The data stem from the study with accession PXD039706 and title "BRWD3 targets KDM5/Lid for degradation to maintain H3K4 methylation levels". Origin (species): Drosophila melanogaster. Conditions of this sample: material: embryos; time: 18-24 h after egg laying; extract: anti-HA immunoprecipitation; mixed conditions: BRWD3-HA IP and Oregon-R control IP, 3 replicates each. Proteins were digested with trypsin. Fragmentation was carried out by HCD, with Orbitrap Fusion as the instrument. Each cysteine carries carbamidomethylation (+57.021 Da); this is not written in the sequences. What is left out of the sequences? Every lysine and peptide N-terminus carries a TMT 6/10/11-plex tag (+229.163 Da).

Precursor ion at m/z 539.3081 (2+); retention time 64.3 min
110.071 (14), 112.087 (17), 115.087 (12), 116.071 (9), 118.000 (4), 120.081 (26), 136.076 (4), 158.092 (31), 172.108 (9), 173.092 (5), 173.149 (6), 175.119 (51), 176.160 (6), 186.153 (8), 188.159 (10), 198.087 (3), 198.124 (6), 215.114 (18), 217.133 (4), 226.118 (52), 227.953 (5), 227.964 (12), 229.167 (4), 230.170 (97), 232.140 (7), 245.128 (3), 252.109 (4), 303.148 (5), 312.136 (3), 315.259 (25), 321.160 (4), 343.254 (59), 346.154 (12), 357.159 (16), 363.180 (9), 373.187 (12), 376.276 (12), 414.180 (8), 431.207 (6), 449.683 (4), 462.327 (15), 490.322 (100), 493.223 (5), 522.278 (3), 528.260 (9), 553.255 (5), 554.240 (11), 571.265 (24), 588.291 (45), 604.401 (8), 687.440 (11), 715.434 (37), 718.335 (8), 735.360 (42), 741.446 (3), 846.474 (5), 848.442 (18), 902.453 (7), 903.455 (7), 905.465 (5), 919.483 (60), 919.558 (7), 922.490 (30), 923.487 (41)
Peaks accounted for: y1 175.119, y2 232.140, y3 363.180, y5 588.291, y6 735.360, b1 343.254, b2 490.322, b4 715.434, b5 846.474, y1-NH3 158.092, y2-NH3 215.114, y3-NH3 346.154, y5-NH3 571.265, y6-NH3 718.335, a1 315.259, a2 462.327, a4 687.440, int. PQ-CO 198.124, int. FP-CO 217.133, int. PQ 226.118, int. FP 245.128, int. PQM 357.159, int. FPQ 373.187, int. PQMG 414.180, imm(R-NH3) 112.087, imm(F) 120.081, whole tag 230.170
Proposed peptide: LFPQMGR [high]
Modifications: only the fixed ones; Chemical formula: C46[13C]4H81N12[15N]O11S; Calculated mass: 1076.6004 Da; Intensity explained: 67%; Backbone bonds with an ion: 5 of 6; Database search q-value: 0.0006; From protein: Elongation factor 1 alpha-like factor (eRF3, P91944); Observed mass: 1076.602 Da; Residues the ladder does not order: P3-Q4